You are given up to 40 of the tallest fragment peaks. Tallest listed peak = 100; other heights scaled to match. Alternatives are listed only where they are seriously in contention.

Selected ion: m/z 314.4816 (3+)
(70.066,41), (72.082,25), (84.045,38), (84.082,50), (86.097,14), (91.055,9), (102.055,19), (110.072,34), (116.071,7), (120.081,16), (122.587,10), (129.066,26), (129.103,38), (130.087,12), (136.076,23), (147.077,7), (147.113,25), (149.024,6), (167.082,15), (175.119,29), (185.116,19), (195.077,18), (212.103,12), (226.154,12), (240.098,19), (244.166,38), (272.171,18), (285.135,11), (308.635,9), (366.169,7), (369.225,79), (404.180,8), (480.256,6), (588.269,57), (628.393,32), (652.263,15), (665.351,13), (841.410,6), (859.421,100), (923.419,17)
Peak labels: {"imm P": 70.066, "imm E-H2O": 84.045, "imm K-NH3": 84.082, "a1": 102.055, "imm H": 110.072, "imm F": 120.081, "y2^2+": 122.587, "y1-H2O": 129.103, "y1-NH3": 130.087, "y1": 147.113, "y2-H2O": 226.154, "y2": 244.166, "y5": 665.351}
Sequences that fit:
* EM[Oxidation]HFHPK, highly likely, 95%
PTMs: oxidation on M2 | Molecular formula: C42H60N12O11S | Precursor error: +0.5 ppm | Bond coverage: 3 of 6

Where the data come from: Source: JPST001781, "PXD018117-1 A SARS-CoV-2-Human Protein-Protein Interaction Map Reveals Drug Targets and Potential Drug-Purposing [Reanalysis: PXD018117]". Proteins were digested with trypsin. Data were collected on Q Exactive Plus.